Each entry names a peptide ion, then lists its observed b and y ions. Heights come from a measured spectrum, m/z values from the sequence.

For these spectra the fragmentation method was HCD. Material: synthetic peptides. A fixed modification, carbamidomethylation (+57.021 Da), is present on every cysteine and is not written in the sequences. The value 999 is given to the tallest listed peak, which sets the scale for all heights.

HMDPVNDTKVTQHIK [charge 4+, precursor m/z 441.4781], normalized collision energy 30
	147.11 ... 240 [y(1)]
	260.20 ... 120 [y(2)]
	269.11 ... 100 [b(2)]
	318.86 ... 30 [y(8)^3+]
	384.13 ... 959 [b(3)]
	397.26 ... 120 [y(3)]
	427.27 ... 90 [y(7)^2+]
	477.79 ... 320 [y(8)^2+]
	481.19 ... 999 [b(4)]
	525.31 ... 70 [y(4)]
	535.30 ... 200 [y(9)^2+]
	569.27 ... 20 [b(10)^2+]
	580.25 ... 160 [b(5)]
	592.33 ... 689 [y(10)^2+]
	626.36 ... 320 [y(5)]
	641.86 ... 30 [y(11)^2+]
	690.39 ... 20 [y(12)^2+]
	725.43 ... 440 [y(6)]
	853.53 ... 130 [y(7)]
	954.57 ... 70 [y(8)]

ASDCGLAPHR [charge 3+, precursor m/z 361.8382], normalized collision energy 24
	156.59 ... 10 [y(2)^2+]
	159.08 ... 160 [b(2)]
	175.12 ... 150 [y(1)]
	205.12 ... 170 [y(3)^2+]
	240.64 ... 70 [y(4)^2+]
	312.18 ... 90 [y(2)]
	325.69 ... 70 [y(6)^2+]
	405.71 ... 310 [y(7)^2+]
	409.23 ... 999 [y(3)]
	463.22 ... 150 [y(8)^2+]
	480.27 ... 589 [y(4)]
	491.16 ... 60 [b(5)]
	506.74 ... 160 [y(9)^2+]
	593.35 ... 150 [y(5)]
	604.24 ... 70 [b(6)]
	650.37 ... 480 [y(6)]
	810.40 ... 60 [y(7)]

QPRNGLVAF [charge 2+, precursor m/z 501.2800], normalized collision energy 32
	166.09 ... 999 [y(1)]
	237.12 ... 529 [y(2)]
	333.69 ... 60 [b(6)^2+]
	383.22 ... 40 [b(7)^2+]
	418.74 ... 60 [b(8)^2+]
	553.28 ... 40 [b(5)]
	666.37 ... 470 [b(6)]
	765.44 ... 460 [b(7)]
	836.47 ... 210 [b(8)]
	873.49 ... 30 [y(8)]

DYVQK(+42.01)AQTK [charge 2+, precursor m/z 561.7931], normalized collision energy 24
	147.11 ... 70 [y(1)]
	248.16 ... 160 [y(2)]
	279.10 ... 919 [b(2)]
	373.21 ... 190 [y(6)^2+]
	376.22 ... 110 [y(3)]
	378.17 ... 260 [b(3)]
	422.75 ... 689 [y(7)^2+]
	447.26 ... 320 [y(4)]
	504.28 ... 40 [y(8)^2+]
	506.22 ... 50 [b(4)]
	617.36 ... 529 [y(5)]
	676.33 ... 110 [b(5)]
	745.42 ... 999 [y(6)]
	747.37 ... 60 [b(6)]
	844.49 ... 579 [y(7)]
	875.43 ... 30 [b(7)]
	976.47 ... 30 [b(8)]

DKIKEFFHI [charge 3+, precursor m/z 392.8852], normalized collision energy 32
	132.10 ... 430 [y(1)]
	243.16 ... 10 [b(4)^2+]
	244.13 ... 410 [b(2)]
	269.16 ... 999 [y(2)]
	282.15 ... 70 [y(4)^2+]
	307.68 ... 80 [b(5)^2+]
	357.21 ... 250 [b(3)]
	381.21 ... 60 [b(6)^2+]
	410.72 ... 220 [y(6)^2+]
	416.23 ... 310 [y(3)]
	454.75 ... 10 [b(7)^2+]
	467.26 ... 120 [y(7)^2+]
	485.31 ... 20 [b(4)]
	523.28 ... 30 [b(8)^2+]
	531.31 ... 30 [y(8)^2+]
	563.30 ... 150 [y(4)]
	614.35 ... 10 [b(5)]
	692.34 ... 170 [y(5)]
	761.42 ... 20 [b(6)]
	820.44 ... 100 [y(6)]
	908.49 ... 20 [b(7)]

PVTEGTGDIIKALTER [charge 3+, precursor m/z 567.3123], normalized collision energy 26
	175.12 ... 10 [y(1)]
	197.13 ... 160 [b(2)]
	298.18 ... 30 [b(3)]
	359.22 ... 20 [y(6)^2+]
	405.21 ... 10 [y(3)]
	415.76 ... 10 [y(7)^2+]
	427.22 ... 20 [b(4)]
	472.30 ... 30 [y(8)^2+]
	518.29 ... 30 [y(4)]
	558.32 ... 20 [y(10)^2+]
	589.33 ... 80 [y(5)]
	608.85 ... 20 [y(11)^2+]
	637.36 ... 150 [y(12)^2+]
	701.88 ... 120 [y(13)^2+]
	717.43 ... 60 [y(6)]
	752.40 ... 999 [y(14)^2+]
	757.34 ... 30 [b(8)]
	801.94 ... 130 [y(15)^2+]
	830.51 ... 30 [y(7)]
	870.42 ... 20 [b(9)]
	983.50 ... 20 [b(10)]

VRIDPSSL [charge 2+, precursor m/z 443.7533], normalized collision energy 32
	132.10 ... 360 [y(1)]
	219.13 ... 290 [y(2)]
	242.65 ... 40 [b(4)^2+]
	256.18 ... 60 [b(2)]
	291.17 ... 20 [b(5)^2+]
	369.26 ... 20 [b(3)]
	403.22 ... 20 [y(4)]
	484.29 ... 999 [b(4)]
	581.34 ... 120 [b(5)]
	668.37 ... 300 [b(6)]
	755.40 ... 200 [b(7)]

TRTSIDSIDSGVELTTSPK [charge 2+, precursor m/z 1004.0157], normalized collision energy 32
	147.11 ... 263 [y(1)]
	244.17 ... 999 [y(2)]
	331.20 ... 315 [y(3)]
	432.25 ... 158 [y(4)]
	533.29 ... 263 [y(5)]
	646.38 ... 158 [y(6)]
	674.35 ... 683 [b(6)]
	681.33 ... 263 [b(13)^2+]
	775.42 ... 105 [y(7)]
	874.49 ... 105 [y(8)]
	989.49 ... 736 [b(9)]
	1018.54 ... 210 [y(10)]
	1133.54 ... 263 [b(11)]
	1232.61 ... 210 [b(12)]
	1333.68 ... 263 [y(13)]
	1361.65 ... 421 [b(13)]
	1474.74 ... 263 [b(14)]
	1648.83 ... 158 [y(16)]
	1763.87 ... 315 [b(17)]

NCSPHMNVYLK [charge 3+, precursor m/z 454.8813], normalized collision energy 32
	147.11 ... 539 [y(1)]
	212.13 ... 30 [y(3)^2+]
	260.20 ... 420 [y(2)]
	261.67 ... 30 [y(4)^2+]
	275.08 ... 160 [b(2)]
	298.62 ... 20 [b(5)^2+]
	362.11 ... 20 [b(3)]
	364.14 ... 20 [b(6)^2+]
	384.21 ... 20 [y(6)^2+]
	421.16 ... 30 [b(7)^2+]
	423.26 ... 440 [y(3)]
	452.74 ... 999 [y(7)^2+]
	470.69 ... 10 [b(8)^2+]
	501.27 ... 909 [y(8)^2+]
	522.33 ... 120 [y(4)]
	544.78 ... 180 [y(9)^2+]
	596.22 ... 20 [b(5)]
	624.80 ... 120 [y(10)^2+]
	636.37 ... 230 [y(5)]
	727.27 ... 40 [b(6)]
	767.41 ... 420 [y(6)]
	841.31 ... 20 [b(7)]
	904.47 ... 190 [y(7)]
	940.38 ... 40 [b(8)]
	1001.52 ... 110 [y(8)]

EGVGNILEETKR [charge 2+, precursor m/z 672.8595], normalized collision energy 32
	175.12 ... 180 [y(1)]
	187.07 ... 250 [b(2)]
	286.14 ... 40 [b(3)]
	303.21 ... 40 [y(2)]
	343.16 ... 20 [b(4)]
	388.22 ... 20 [y(6)^2+]
	404.26 ... 120 [y(3)]
	444.76 ... 40 [y(7)^2+]
	457.20 ... 50 [b(5)]
	501.78 ... 50 [y(8)^2+]
	530.29 ... 210 [y(9)^2+]
	533.30 ... 200 [y(4)]
	570.29 ... 40 [b(6)]
	579.83 ... 100 [y(10)^2+]
	608.34 ... 80 [y(11)^2+]
	662.35 ... 480 [y(5)]
	775.43 ... 999 [y(6)]
	888.51 ... 290 [y(7)]
	1002.56 ... 160 [y(8)]
	1059.58 ... 460 [y(9)]
	1158.65 ... 20 [y(10)]